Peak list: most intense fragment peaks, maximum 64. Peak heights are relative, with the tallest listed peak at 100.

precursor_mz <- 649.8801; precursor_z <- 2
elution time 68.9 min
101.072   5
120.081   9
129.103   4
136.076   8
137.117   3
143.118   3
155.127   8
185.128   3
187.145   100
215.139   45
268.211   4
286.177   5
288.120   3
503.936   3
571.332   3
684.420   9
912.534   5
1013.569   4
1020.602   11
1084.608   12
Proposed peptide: TLATDILM(ox)GVLK(+8)
Confidence: near certain, 99%
Modifications: oxidation on M8 and a heavy SILAC label on K12; Formula: C51[13C]6H103N11[15N]2O18S; Mass error: +3.8 ppm; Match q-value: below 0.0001; Source protein: ATP-dependent RNA helicase DHX15 (DHX15, O43143); Position in protein: 266-277; Observed mass: 1297.746 Da; Order not fixed by the main ion series: T1-L2, D5-I6, M8-V10
Ions assigned:
101.072   5 = n/a
120.081   9 = n/a
129.103   4 = n/a
136.076   8 = n/a
137.117   3 = y(1)-H2O+
143.118   3 = n/a
155.127   8 = y(1)+
185.128   3 = LA internal
187.145   100 = a(2)+
215.139   45 = b(2)+
268.211   4 = y(2)+
286.177   5 = b(3)+
288.120   3 = ATD internal
503.936   3 = n/a
571.332   3 = y(5)+
684.420   9 = y(6)+
912.534   5 = y(8)+
1013.569   4 = y(9)+
1020.602   11 = n/a
1084.608   12 = y(10)+

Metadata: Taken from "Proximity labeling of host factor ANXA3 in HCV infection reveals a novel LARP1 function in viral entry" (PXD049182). SILAC-labeled Huh7.5 cells, biotin labeling, streptavidin pull-down of mixed light/heavy lysates, SDS-PAGE and in-gel trypsin digestion; nanoAcquity C18 60 min gradient, Q Exactive DDA top15 HCD. Sample details: organism: Homo sapiens; hepatitis C virus; strain: Huh7.5; material: cell lysate streptavidin pull-down; extract: biotinylated proteins, streptavidin enrichment, in-gel trypsin digest. Proteolysis was carried out with trypsin. Recorded with HCD fragmentation (instrument: Q Exactive).